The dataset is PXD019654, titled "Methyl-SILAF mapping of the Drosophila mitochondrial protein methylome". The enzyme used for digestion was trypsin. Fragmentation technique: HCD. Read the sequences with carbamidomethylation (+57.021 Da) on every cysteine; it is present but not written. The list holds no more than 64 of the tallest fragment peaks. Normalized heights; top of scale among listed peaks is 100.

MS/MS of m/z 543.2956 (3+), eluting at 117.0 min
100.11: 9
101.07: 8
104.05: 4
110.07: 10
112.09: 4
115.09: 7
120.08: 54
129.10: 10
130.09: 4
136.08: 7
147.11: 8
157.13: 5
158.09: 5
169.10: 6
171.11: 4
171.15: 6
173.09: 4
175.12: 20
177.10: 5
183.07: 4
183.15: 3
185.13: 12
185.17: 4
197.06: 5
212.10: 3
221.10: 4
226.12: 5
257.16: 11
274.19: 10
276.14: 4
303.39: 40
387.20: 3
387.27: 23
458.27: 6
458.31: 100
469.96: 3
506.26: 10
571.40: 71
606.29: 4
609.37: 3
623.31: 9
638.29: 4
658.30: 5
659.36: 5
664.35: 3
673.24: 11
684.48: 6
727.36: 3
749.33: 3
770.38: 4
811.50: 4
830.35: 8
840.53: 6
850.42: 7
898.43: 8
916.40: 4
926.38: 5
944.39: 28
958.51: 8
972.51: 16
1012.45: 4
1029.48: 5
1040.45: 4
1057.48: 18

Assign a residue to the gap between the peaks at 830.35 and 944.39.
The peaks are 114.04 apart, matching asparagine (N) with residue mass 114.04.

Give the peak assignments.
y1+	175.12
y2+	274.19
y3+	387.27
y4+	458.31
y5+	571.40
y6+	684.48
b6+	658.30
b8+	830.35
b9+	944.39
b10+	1057.48
y1-NH3+	158.09
y2-NH3+	257.16
b9-H2O+	926.38
b10-NH3+	1040.45
a9+	916.40
a10+	1029.48
int. LA-CO	157.13
int. LA	185.13
int. FQ	276.14
immonium Q	101.07
immonium H	110.07
immonium R-NH3	112.09
immonium F	120.08

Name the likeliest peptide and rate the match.
GSFQHTGDNLLALVR
Certainty: fairly confident

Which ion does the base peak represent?
mz=458.31; ion=y4+; description=the last 4 residues (ALVR), charge 1+